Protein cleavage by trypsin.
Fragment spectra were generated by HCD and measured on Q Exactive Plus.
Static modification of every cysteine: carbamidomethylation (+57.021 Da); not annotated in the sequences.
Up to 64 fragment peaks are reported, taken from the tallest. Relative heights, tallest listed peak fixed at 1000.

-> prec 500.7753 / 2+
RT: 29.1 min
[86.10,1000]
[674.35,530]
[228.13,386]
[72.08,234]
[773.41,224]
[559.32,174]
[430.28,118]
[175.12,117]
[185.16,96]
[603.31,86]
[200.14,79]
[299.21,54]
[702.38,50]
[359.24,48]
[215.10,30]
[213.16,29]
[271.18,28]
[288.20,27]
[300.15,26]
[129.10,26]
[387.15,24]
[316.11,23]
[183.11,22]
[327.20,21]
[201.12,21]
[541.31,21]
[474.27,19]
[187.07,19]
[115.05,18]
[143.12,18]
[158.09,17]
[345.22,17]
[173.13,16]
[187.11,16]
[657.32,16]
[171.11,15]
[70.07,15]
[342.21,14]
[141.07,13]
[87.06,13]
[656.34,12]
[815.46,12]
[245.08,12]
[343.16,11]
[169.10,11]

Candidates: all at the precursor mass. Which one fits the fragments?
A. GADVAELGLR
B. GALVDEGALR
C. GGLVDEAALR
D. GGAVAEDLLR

Choose C, GGLVDEAALR. Counting the matched b and y ions gives 5 for A, 3 for B, 10 for C and 4 for D.

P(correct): 99%
Fragment annotation: 175.12 y1 +R | 288.20 y2 +L | 359.24 y3 +A | 430.28 y4 +A | 559.32 y5 +E | 674.35 y6 +D | 773.41 y7 +V | 115.05 b2 +GG | 228.13 b3 +L | 327.20 b4 +V | 158.09 y1-NH3 | 271.18 y2-NH3 | 342.21 y3-NH3 | 541.31 y5-H2O | 656.34 y6-H2O | 657.32 y6-NH3 | 87.06 a2 | 200.14 a3 | 299.21 a4 | 143.12 int GL-CO | 171.11 int GL | 185.16 int LV-CO | 187.11 int VD-CO | 213.16 int LV | 215.10 int VD | 245.08 int DE | 316.11 int DEA | 387.15 int DEAA | 72.08 immonium V | 86.10 immonium L/I